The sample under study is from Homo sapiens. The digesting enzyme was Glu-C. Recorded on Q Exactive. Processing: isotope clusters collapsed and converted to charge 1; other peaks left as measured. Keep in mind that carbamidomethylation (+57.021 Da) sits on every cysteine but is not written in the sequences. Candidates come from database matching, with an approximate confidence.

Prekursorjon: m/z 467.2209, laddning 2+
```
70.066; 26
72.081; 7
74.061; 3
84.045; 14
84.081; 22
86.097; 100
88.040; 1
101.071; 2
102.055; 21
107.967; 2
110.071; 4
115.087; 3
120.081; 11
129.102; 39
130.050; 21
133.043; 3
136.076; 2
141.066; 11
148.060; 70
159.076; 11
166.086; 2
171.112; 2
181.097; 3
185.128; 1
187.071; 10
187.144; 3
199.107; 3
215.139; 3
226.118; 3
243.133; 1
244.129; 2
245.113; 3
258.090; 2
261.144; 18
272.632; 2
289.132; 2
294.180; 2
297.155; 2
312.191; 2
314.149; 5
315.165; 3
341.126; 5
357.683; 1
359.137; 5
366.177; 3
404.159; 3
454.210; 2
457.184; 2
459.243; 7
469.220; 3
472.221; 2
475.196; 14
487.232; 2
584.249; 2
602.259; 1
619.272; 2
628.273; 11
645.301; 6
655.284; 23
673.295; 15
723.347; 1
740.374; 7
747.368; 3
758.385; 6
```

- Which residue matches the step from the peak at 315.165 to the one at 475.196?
  The spacing comes out at 160.031. That corresponds to cysteine (C) with carbamidomethylation, residue mass 160.031.

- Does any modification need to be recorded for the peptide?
  Negative.

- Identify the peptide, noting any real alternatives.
  ADKCPTLE - 99%

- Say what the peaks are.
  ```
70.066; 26 [P immonium]
72.081; 7 [unknown]
74.061; 3 [T immonium]
84.045; 14 [E-H2O immonium]
84.081; 22 [K-NH3 immonium]
86.097; 100 [L/I immonium]
88.040; 1 [D immonium]
101.071; 2 [unknown]
102.055; 21 [E immonium]
107.967; 2 [unknown]
110.071; 4 [unknown]
115.087; 3 [unknown]
120.081; 11 [unknown]
129.102; 39 [unknown]
130.050; 21 [y1-H2O]
133.043; 3 [C(cam) immonium]
136.076; 2 [unknown]
141.066; 11 [unknown]
148.060; 70 [y1]
159.076; 11 [a2]
166.086; 2 [unknown]
171.112; 2 [int. PT-CO]
181.097; 3 [int. PT-H2O]
185.128; 1 [unknown]
187.071; 10 [b2]
187.144; 3 [int. TL-CO]
199.107; 3 [int. PT]
215.139; 3 [int. TL]
226.118; 3 [unknown]
243.133; 1 [y2-H2O]
244.129; 2 [int. DK]
245.113; 3 [unknown]
258.090; 2 [int. CP]
261.144; 18 [y2]
272.632; 2 [unknown]
289.132; 2 [int. KC]
294.180; 2 [int. PTL-H2O]
297.155; 2 [b3-H2O]
312.191; 2 [int. PTL]
314.149; 5 [unknown]
315.165; 3 [b3]
341.126; 5 [int. CPT-H2O]
357.683; 1 [unknown]
359.137; 5 [int. CPT]
366.177; 3 [unknown]
404.159; 3 [int. DKC]
454.210; 2 [unknown]
457.184; 2 [b4-H2O]
459.243; 7 [y4]
469.220; 3 [unknown]
472.221; 2 [int. CPTL]
475.196; 14 [b4]
487.232; 2 [int. KCPT]
584.249; 2 [unknown]
602.259; 1 [unknown]
619.272; 2 [y5]
628.273; 11 [unknown]
645.301; 6 [a6]
655.284; 23 [b6-H2O]
673.295; 15 [b6]
723.347; 1 [unknown]
740.374; 7 [unknown]
747.368; 3 [y6]
758.385; 6 [unknown]
```

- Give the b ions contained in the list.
  b2, b3, b4 and b6.

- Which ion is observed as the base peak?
  Identity of m/z 86.097: L/I immonium - the immonium ion of leucine or isoleucine.